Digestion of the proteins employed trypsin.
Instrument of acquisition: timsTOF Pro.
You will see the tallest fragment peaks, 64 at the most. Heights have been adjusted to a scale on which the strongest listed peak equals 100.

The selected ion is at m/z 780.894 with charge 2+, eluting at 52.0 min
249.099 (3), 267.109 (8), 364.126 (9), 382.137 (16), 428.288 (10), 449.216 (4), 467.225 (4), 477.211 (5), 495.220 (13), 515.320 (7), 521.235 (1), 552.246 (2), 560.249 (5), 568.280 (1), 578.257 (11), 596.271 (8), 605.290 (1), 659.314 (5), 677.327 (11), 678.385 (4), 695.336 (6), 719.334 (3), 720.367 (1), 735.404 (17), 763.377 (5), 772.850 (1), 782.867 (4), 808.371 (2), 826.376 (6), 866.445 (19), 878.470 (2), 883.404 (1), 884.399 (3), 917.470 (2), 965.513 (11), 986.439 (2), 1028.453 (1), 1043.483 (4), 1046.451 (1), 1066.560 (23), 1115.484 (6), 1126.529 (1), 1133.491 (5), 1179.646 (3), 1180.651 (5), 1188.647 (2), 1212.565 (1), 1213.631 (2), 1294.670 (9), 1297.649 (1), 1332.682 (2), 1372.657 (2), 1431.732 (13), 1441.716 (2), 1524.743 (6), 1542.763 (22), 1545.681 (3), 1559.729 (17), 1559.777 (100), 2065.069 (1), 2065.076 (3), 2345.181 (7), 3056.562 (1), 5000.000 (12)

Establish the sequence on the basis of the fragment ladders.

The precursor sits at m/z 780.894 with charge 2+, so the neutral mass is 1559.773 Da.

y ladder (C-terminus first), start = water + proton (19.018):
y? 428.288: +409.270 = a stretch that the mass alone does not identify
y? 515.320: +87.032 = S
y? 678.385: +163.065 = Y
y? 735.404: +57.019 = G
y? 866.445: +131.041 = M
y? 965.513: +99.068 = V
y? 1066.560: +101.047 = T
y? 1179.646: +113.086 = L/I
y? 1294.670: +115.024 = D
y? 1431.732: +137.062 = H
MH+ - last y ion: 129.05 = E

With a proton (1.007) as the starting point, the b ladder from the N-terminus reads:
b2 267.109: +266.102 = a gap that fits E + H (order open)
b3 382.137: +115.028 = D
b4 495.220: +113.083 = L/I
b5 596.271: +101.051 = T
b6 695.336: +99.065 = V
b7 826.376: +131.040 = M
b8 883.404: +57.028 = G
b10 1133.491: +250.087 = a gap that fits S + Y (order open)
Delta (MH+ - H2O - last b): 409.28 = a stretch that the mass alone does not identify

Putting the steps together: EHDLTVMGYS[409.270 Da]. This is not a full sequence. L is written for L/I.

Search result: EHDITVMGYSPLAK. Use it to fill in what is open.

409.270 = PLAK (calculated 409.269)
Calculated mass 1559.765 Da; observed 1559.773 Da.

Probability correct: 99%
Labelled peaks: {"249.099": "b(2)-H2O", "267.109": "b(2)", "364.126": "b(3)-H2O", "382.137": "b(3)", "428.288": "y(4)", "467.225": "a(4)", "477.211": "b(4)-H2O", "495.220": "b(4)", "515.320": "y(5)", "578.257": "b(5)-H2O", "596.271": "b(5)", "677.327": "b(6)-H2O", "678.385": "y(6)", "695.336": "b(6)", "735.404": "y(7)", "808.371": "b(7)-H2O", "826.376": "b(7)", "866.445": "y(8)", "883.404": "b(8)", "965.513": "y(9)", "1028.453": "b(9)-H2O", "1066.560": "y(10)", "1115.484": "b(10)-H2O", "1133.491": "b(10)", "1179.646": "y(11)", "1180.651": "y(11) isotope", "1294.670": "y(12)", "1431.732": "y(13)"}